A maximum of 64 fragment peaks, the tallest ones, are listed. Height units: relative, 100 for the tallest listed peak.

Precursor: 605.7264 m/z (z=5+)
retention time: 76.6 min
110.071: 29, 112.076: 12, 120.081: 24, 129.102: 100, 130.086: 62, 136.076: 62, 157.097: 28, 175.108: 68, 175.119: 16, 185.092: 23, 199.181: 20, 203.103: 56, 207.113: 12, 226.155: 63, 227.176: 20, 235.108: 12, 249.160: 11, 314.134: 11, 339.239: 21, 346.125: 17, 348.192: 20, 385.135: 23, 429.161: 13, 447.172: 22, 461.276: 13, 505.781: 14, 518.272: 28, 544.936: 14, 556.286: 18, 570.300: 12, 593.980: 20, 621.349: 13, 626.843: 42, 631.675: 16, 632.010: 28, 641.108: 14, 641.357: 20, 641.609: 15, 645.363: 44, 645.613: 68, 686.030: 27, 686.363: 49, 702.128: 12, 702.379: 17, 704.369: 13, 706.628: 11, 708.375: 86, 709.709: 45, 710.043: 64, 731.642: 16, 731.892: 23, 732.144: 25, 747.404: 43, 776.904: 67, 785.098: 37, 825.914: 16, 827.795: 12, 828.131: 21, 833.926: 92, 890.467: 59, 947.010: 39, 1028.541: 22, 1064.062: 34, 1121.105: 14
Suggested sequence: TTEDPKLLAYLLNHYLEQFRGTVFR (prob. 99%)
Elemental formula: C140H214N36O39
Calculated mass: 3023.5869 Da
Precursor error: +2.9 ppm
Matched intensity: 71%
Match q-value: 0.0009
Residues the ladder does not order: E3-D4, Q18-F24
Explained peaks: 175.119 = y(1) +R | 505.781 = y(8)(2+) | 570.300 = y(9)(2+) +E | 626.843 = y(10)(2+) +L | 708.375 = y(11)(2+) +Y | 776.904 = y(12)(2+) +H | 518.272 = y(12)(3+) | 833.926 = y(13)(2+) +N | 556.286 = y(13)(3+) | 890.467 = y(14)(2+) +L | 593.980 = y(14)(3+) | 947.010 = y(15)(2+) +L | 631.675 = y(15)(3+) | 1028.541 = y(16)(2+) +Y | 686.030 = y(16)(3+) | 1064.062 = y(17)(2+) +A | 709.709 = y(17)(3+) | 747.404 = y(18)(3+) +L | 785.098 = y(19)(3+) +L | 827.795 = y(20)(3+) +K | 203.103 = b(2) +TT | 447.172 = b(4) +ED | 185.092 = b(2)-18 | 314.134 = b(3)-18 | 429.161 = b(4)-18 | 175.108 = a(2) | 199.181 = int. LL-28 | 207.113 = int. AY-28 | 226.155 = int. PK | 227.176 = int. LL | 235.108 = int. AY | 339.239 = int. PKL | 346.125 = int. TED | 348.192 = int. LAY | 461.276 = int. LLAY | 110.071 = immonium H | 120.081 = immonium F | 136.076 = immonium Y | 632.010 = y(15)(3+) 13C | 686.363 = y(16)(3+) 13C | 710.043 = y(17)(3+) 13C | 828.131 = y(20)(3+) 13C

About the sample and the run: The proteins had been digested by trypsin. Acquired on Orbitrap Exploris 480 with HCD.